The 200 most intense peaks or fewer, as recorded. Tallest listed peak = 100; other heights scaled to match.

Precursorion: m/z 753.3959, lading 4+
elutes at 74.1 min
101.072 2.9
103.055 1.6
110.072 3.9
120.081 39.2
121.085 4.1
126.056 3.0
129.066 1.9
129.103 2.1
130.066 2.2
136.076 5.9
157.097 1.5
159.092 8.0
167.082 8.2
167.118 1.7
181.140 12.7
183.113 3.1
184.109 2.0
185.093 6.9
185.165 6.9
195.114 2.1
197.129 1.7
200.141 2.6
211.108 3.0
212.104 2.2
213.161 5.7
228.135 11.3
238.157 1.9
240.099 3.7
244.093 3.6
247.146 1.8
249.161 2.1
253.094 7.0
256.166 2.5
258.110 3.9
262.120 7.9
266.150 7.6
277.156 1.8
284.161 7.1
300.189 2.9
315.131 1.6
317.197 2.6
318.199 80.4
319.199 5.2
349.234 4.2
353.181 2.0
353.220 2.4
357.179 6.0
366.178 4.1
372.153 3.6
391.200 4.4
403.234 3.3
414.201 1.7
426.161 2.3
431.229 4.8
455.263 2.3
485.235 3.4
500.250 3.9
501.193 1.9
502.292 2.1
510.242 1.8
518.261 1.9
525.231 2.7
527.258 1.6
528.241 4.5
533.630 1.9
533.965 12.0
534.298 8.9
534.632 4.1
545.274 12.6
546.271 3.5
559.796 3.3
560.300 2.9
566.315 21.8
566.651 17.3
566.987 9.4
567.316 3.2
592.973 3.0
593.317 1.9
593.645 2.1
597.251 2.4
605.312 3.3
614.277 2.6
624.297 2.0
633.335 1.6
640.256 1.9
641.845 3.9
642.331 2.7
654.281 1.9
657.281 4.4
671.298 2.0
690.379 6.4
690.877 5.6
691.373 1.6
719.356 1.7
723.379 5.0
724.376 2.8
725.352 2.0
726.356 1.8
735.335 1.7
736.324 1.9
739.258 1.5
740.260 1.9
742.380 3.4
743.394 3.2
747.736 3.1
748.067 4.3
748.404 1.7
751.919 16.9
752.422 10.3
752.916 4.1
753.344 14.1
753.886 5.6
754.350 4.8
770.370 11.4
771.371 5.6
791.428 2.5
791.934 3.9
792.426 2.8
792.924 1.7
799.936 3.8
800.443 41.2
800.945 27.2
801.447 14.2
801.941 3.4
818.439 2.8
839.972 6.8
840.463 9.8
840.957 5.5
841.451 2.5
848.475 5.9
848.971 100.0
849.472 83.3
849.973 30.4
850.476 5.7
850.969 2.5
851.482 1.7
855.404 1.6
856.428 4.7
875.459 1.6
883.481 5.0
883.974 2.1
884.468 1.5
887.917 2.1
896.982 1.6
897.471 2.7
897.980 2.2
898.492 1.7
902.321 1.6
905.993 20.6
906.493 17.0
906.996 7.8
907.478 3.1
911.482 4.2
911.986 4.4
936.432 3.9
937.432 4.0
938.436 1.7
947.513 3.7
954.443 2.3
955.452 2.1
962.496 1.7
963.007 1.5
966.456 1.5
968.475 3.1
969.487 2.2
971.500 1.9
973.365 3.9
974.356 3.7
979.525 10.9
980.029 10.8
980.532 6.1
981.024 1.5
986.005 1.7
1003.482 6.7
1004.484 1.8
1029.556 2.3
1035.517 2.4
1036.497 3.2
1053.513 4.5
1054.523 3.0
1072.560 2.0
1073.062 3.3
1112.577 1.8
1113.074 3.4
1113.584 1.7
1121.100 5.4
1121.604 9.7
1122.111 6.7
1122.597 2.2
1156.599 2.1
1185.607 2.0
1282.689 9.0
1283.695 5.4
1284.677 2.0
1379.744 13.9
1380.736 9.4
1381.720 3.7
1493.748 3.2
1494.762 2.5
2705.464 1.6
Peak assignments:
  848.971 y(15) 2+
  849.472 y(15) 2+ M+1
  318.199 y(2)
  800.443 y(14) 2+
  120.081 Imm-F
  849.973 y(15) 2+ M+2
  800.945 y(14) 2+ M+1
  566.315 y(15) 3+
  905.993 y(16) 2+
  566.651 y(15) 3+ M+1
  906.493 y(16) 2+ M+1
  801.447 y(14) 2+ M+2
  181.140 y(1)
  545.274 internal-PSVFN
  533.965 y(14) 3+
  770.370 b(7)
  228.135 b(2)
  979.525 y(17) 2+
  980.029 y(17) 2+ M+1
  840.463 y(15)-NH3 2+
  1121.604 y(20) 2+ M+1
  566.987 y(15) 3+ M+2
  534.298 y(14) 3+ M+1
  167.082 internal-PS-H2O
  262.120 internal-FN
  906.996 y(16) 2+ M+2
  266.150 internal-VPS-H2O
  284.161 internal-VPS
  253.094 internal-DH
  185.093 internal-PS
  839.972 y(15)-H2O 2+
  1122.111 y(20) 2+ M+2
  980.532 y(17) 2+ M+2
  357.179 b(3)
  850.476 y(15) 2+ M+3
  771.371 b(7) M+1
  1121.100 y(20) 2+
  319.199 y(2) M+1
  431.229 internal-PSVF
  748.067 y(20) 3+ M+1
  121.085 Imm-F M+1
  534.632 y(14) 3+ M+2
  937.432 b(9)-NH3
  258.110 internal-EQ
  791.934 y(14)-NH3 2+
  110.072 Imm-H
  240.099 internal-EQ-H2O
  372.153 internal-NEQ
  244.093 internal-NE
  485.235 b(4)
  742.380 a(7)
  605.312 y(5)
  567.316 y(15) 3+ M+3
  1036.497 b(10)-NH3
  747.736 y(20) 3+
  211.108 b(2)-NH3
  300.189 y(2)-H2O
  101.072 Imm-Q
  642.331 internal-PSVFNP
  897.471 y(16)-NH3 2+
  614.277 b(5)
  200.141 a(2)
  1035.517 b(10)-H2O
  597.251 b(5)-NH3
  455.263 internal-LQVN
  897.980 y(16)-NH3 2+ M+1
  212.104 internal-NP
  195.114 internal-PP
  129.103 internal-GV-CO
  184.109 internal-NP-CO
  671.298 b(6)
  501.193 internal-NEQE
  654.281 b(6)-NH3
  247.146 internal-VF
  719.356 y(6)
  748.404 y(20) 3+ M+2
  197.129 internal-VP
  414.201 internal-QEGV
  938.436 b(9)-NH3 M+1
  167.118 internal-PP-CO
  896.982 y(16)-H2O 2+
  315.131 internal-QEG
  157.097 internal-GV
Best candidate: LNEQEGVPSVFNPPPSR[+6.0201]PLQVNTADHR[+6.0201] (0.99)
Modifications: a heavy SILAC label on R17 and a heavy SILAC label on R27 | Error: +2.8 ppm | Intensity explained: 67% | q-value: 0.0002 | Protein: FAS-associated factor 2 (FAF2, Q96CS3) | Protein positions: 51-77

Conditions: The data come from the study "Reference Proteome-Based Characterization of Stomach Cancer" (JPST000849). The sample was prepared from Homo sapiens. Quantitative proteomic characterization of stomach (gastric) cancer cell lines using a SILAC-labelled reference proteome as an internal standard. Several gastric cancer cell lines (SNU-1, SNU-5, SNU-16, MKN-45, MKN-74) were analysed with replicates and peptide fractionation. Sample details: strain: SNU-16; material: cells; health: stomach cancer; fraction: fraction 6. Enzymatic digestion was performed using trypsin. Spectra were acquired by HCD fragmentation; the instrument was Q Exactive.